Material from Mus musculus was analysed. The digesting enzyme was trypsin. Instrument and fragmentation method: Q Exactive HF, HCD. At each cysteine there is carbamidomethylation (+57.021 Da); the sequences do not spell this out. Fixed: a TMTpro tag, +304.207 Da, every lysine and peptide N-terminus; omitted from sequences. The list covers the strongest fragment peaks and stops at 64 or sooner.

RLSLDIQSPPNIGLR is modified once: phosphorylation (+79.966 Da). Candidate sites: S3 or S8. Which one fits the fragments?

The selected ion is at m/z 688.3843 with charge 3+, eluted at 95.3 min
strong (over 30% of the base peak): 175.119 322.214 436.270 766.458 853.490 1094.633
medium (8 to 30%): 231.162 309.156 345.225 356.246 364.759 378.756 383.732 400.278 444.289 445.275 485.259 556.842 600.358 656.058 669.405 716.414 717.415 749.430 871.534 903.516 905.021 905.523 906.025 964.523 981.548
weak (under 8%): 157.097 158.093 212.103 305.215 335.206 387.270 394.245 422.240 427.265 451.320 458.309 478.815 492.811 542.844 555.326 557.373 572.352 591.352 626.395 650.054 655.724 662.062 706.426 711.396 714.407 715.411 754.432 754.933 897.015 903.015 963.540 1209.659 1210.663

The site is S3: RLS[Phospho]LDIQSPPNIGLR. The fragment evidence, y8 at 853.490, y9 at 981.548 and y10 at 1094.633, agrees with S3 but not with S8.

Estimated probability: 99%
Fragment ions:
- 175.119: y1
- 345.225: y3
- 458.309: y4
- 572.352: y5
- 669.405: y6
- 335.206: y6++
- 766.458: y7
- 383.732: y7++
- 853.490: y8
- 981.548: y9
- 1094.633: y10
- 1209.659: y11
- 231.162: b1++
- 485.259: b5++
- 1210.663: b7
- 158.093: y1-NH3
- 555.326: y5-NH3
- 749.430: y7-NH3
- 963.540: y9-H2O
- 964.523: y9-NH3
- 557.373: b2-NH3
- 322.214: b3-H3PO4++
- 378.756: b4-H3PO4++
- 871.534: b5-H3PO4
- 436.270: b5-H3PO4++
- 492.811: b6-H3PO4++
- 556.842: b7-H3PO4++
- 600.358: b8-H3PO4++
- 754.432: b11-H3PO4++
- 655.724: prec-H3PO4+++
- 212.103: PN internal
- 309.156: PPN internal
- 422.240: PPNI internal
- 305.215: tag ion
- 754.933: b11-H3PO4++ isotope